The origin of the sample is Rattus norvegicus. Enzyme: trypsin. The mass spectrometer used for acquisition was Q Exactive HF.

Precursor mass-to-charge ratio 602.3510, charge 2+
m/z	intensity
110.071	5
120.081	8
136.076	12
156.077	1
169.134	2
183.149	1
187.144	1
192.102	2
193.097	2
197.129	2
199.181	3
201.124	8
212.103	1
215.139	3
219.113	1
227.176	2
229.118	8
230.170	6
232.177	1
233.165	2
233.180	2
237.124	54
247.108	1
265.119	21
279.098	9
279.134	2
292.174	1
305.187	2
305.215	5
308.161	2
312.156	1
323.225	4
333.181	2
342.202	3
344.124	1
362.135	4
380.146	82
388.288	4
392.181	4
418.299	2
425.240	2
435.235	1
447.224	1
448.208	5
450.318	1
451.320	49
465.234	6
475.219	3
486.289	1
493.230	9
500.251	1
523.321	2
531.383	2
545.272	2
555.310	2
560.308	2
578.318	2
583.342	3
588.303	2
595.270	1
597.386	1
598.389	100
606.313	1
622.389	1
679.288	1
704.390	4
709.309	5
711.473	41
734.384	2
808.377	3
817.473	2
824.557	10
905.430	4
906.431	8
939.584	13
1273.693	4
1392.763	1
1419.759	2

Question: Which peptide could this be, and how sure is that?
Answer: TYDLLFK(+304.21) [0.98]

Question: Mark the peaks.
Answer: y2+ = 598.39; b3+ = 380.15; a2+ = 237.12; y1+ = 451.32; y3+ = 711.47; b2+ = 265.12; y5+ = 939.58; imm(Y) = 136.08; y4+ = 824.56; internal YD = 279.10; b4+ = 493.23; internal DL-CO = 201.12; imm(F) = 120.08; internal DL = 229.12; a4+ = 465.23; cleaved tag = 305.22; b3-H2O+ = 362.14; internal YDL = 392.18; internal LL-CO = 199.18; b4-H2O+ = 475.22; internal DLL = 342.20; internal LL = 227.18; b5-H2O+ = 588.30; a5+ = 578.32; b2-H2O+ = 247.11; b5+ = 606.31

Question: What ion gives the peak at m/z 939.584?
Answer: The m/z 939.584 peak is y5+, meaning the last 5 residues (DLLFK), charge 1+.

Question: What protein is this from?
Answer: Ras-related protein Rab-10 (Rab10, P35281), residues 5 to 11.

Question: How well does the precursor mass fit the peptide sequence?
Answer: m/z calculated: 602.3509. Resulting error: +0.2 ppm.

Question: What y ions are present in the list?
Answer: y1, y2, y3, y4 and y5.